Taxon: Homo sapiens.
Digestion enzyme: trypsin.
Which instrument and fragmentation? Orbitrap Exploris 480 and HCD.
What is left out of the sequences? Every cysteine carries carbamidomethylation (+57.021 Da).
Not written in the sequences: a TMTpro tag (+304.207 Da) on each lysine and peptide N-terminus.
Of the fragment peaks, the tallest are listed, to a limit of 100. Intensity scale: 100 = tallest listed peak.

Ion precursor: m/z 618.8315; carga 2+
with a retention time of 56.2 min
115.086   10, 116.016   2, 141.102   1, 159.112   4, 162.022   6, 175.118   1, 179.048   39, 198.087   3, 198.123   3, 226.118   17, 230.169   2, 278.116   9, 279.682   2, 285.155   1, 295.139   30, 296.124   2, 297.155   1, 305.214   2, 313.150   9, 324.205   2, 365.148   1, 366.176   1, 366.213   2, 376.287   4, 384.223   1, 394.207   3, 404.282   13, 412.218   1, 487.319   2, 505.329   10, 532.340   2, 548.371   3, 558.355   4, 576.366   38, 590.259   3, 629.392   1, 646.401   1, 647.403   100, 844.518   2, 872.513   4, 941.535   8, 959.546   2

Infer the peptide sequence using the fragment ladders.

The precursor ion (m/z 618.8315, charge 2+) has a neutral mass of 1235.648 Da.

y-ion series, C-terminus onward, starting at 19.018 (water plus a proton):
y1 179.048: +160.030 = C(+57.02)
y2 278.116: +99.068 = V
y3 365.148: +87.032 = S
y5 590.259: +225.111 = possibly P + Q
From: last y ion; to: whole peptide (MH+); difference: 646.40 = possibly R + W, after taking off the terminal +304.21

b series (read from the N-terminus; start 1.007, a proton):
b1 404.282: +403.275 = V with the terminal +304.21
b2 505.329: +101.047 = T
b3 576.366: +71.037 = A
b4 647.403: +71.037 = A
b6 872.513: +225.110 = possibly P + Q
b7 959.546: +87.033 = S
Spacing between the final b ion and MH+ minus water: 259.10 = possibly C(+57.02) + V, or M + Q

Partial sequence: VTAA[gap 225.110]SVC.

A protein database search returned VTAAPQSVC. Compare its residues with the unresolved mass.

Gap 225.110 -> PQ (225.111)
Whole peptide: calculated 1235.650 Da, measured 1235.648.

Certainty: 0.99
Annotation: 179.048 y1, 198.123 int. PQ-28, 226.118 int. PQ, 278.116 y2, 295.139 int. PQS-18, 297.155 int. APQ, 305.214 intact tag, 313.150 int. PQS, 365.148 y3, 376.287 a1, 404.282 b1, 412.218 int. PQSV, 487.319 b2-18, 505.329 b2, 548.371 a3, 558.355 b3-18, 576.366 b3, 590.259 y5, 629.392 b4-18, 647.403 b4, 844.518 a6, 872.513 b6, 941.535 b7-18, 959.546 b7